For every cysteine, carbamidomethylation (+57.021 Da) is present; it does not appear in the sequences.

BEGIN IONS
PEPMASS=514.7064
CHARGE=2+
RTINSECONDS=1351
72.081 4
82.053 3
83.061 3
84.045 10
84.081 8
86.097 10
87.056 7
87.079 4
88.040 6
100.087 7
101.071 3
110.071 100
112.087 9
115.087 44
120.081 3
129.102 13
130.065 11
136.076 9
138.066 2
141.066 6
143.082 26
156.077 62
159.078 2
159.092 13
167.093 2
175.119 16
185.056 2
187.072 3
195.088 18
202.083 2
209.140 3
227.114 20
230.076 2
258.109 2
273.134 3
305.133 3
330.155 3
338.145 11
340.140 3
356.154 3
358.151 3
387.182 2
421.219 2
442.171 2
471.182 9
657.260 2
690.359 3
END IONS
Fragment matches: y1 +H = 156.077, y2 +A = 227.114, y3 +E = 356.154, y4 +D = 471.182, y5 +W = 657.260, b2 +AA = 143.082, b3 +D = 258.109, y1-H2O = 138.066, y3-H2O = 338.145, a2 = 115.087, internal-AD-CO = 159.078, internal-AD = 187.072, internal-DN-CO = 202.083, internal-DN = 230.076, E-H2O immonium = 84.045, N immonium = 87.056, D immonium = 88.040, H immonium = 110.071, W immonium = 159.092
ID: AADNWDEAH
Probability correct: 0.99
Modified residues: none | Calculated mass: 1027.3995 Da | Precursor error: -1.3 ppm | Backbone bonds with an ion: 7 of 8 | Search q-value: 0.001 | Measured neutral mass: 1027.398 Da

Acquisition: Organism of origin: Hyphomicrobium sp. MC8b. Conditions of this sample: strain: MC8b; material: cells; medium: mineral minimal medium; time: exponential phase; genome: PRJEB40967. Enzyme: trypsin. Run on Q Exactive HF.